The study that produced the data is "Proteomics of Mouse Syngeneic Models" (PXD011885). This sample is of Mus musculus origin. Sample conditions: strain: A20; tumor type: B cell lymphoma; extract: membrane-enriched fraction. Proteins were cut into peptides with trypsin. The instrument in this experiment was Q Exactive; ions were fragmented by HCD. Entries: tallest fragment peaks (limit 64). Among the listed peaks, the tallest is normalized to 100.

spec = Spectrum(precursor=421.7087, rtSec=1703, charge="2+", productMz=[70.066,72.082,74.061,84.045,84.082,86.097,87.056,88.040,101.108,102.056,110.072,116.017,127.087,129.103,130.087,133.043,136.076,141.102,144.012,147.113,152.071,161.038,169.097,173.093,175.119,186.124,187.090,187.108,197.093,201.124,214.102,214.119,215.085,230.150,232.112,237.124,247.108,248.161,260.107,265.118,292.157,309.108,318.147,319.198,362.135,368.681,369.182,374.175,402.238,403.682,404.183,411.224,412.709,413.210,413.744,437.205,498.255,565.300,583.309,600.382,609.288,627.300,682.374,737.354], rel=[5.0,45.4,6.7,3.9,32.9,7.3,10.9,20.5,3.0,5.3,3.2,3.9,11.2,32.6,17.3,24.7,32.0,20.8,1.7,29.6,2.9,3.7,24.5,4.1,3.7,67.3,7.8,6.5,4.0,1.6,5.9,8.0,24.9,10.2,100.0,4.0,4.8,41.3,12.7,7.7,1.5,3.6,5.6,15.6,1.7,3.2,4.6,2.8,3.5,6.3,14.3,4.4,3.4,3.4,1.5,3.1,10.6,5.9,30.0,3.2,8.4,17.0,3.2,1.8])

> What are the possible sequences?
C[Carbamidomethyl]VYTATK
Confidence: confident, 98%
Close rivals: none found

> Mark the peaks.
  147.113 y_1 +K
  248.161 y_2 +T
  319.198 y_3 +A
  583.309 y_5 +YT
  292.157 y_5^2
  682.374 y_6 +V
  260.107 b_2 +C[Carbamidomethyl]V
  129.103 y_1-H2O
  130.087 y_1-NH3
  230.150 y_2-H2O
  402.238 y_4-H2O
  565.300 y_5-H2O
  133.043 a_1
  232.112 a_2
  173.093 internal-TA
  237.124 internal-YT-CO
  247.108 internal-YT-H2O
  265.118 internal-YT
  437.205 internal-YTAT
  72.082 immonium V
  74.061 immonium T
  84.082 immonium K-NH3
  101.108 immonium K
  136.076 immonium Y

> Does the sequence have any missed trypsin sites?
No missed cleavages.

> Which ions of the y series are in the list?
y1, y2, y3, y5 and y6.